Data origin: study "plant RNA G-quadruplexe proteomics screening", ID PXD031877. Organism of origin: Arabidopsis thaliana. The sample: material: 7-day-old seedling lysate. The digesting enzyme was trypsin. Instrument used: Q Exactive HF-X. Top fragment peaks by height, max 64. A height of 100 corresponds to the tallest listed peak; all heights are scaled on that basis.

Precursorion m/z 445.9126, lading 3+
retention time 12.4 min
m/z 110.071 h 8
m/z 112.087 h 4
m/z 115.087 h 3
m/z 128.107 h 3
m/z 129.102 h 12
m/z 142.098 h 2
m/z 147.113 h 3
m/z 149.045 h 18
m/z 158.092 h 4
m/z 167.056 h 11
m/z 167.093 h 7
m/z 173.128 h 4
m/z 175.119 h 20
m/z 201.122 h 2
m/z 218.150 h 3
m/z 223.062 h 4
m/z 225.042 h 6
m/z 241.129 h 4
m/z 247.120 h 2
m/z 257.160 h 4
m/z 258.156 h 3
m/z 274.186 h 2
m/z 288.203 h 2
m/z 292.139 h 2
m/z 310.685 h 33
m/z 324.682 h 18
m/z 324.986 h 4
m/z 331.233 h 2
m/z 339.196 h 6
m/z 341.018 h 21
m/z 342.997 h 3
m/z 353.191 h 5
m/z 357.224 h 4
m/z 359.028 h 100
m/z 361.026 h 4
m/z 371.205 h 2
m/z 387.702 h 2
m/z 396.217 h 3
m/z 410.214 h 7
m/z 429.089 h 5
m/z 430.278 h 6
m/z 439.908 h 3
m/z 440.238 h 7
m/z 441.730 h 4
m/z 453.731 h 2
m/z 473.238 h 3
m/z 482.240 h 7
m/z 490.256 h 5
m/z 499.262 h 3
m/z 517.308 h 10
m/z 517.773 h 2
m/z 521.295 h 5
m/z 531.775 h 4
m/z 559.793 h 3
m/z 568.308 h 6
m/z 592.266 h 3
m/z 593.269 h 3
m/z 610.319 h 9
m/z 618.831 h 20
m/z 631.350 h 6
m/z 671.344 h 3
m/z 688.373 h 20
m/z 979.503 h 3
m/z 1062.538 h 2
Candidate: VTRPH[Carbamidomethyl]GNSGVVR (confidence 0.90)
PTMs: carbamidomethylation on H5
Chemical formula: C55H94N22O17
Theoretical neutral mass: 1334.7167 Da
Matched intensity: 43%
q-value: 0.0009
Precursor neutral mass: 1334.716 Da
Order taken from the database: none
Peak labels:
688.37	y7
175.12	y1
618.83	y11^2+
324.68	b5^2+
517.31	y5
610.32	y11-17^2+
110.07	imm H
410.21	b7^2+
440.24	parent-17^3+
482.24	b9^2+
430.28	y4
631.35	y6
568.31	y10^2+
490.26	y9^2+
353.19	b6^2+
158.09	y1-17
112.09	imm R-17
357.22	b3
173.13	a2
441.73	y8^2+
531.78	b10^2+
257.16	y2-17
979.50	y9
559.79	y10-17^2+
671.34	y7-17
258.16	TR internal
439.91	parent-18^3+
473.24	b9-18^2+
292.14	PH[Carbamidomethyl] internal
274.19	y2
201.12	b2
453.73	b8^2+
1062.54	b10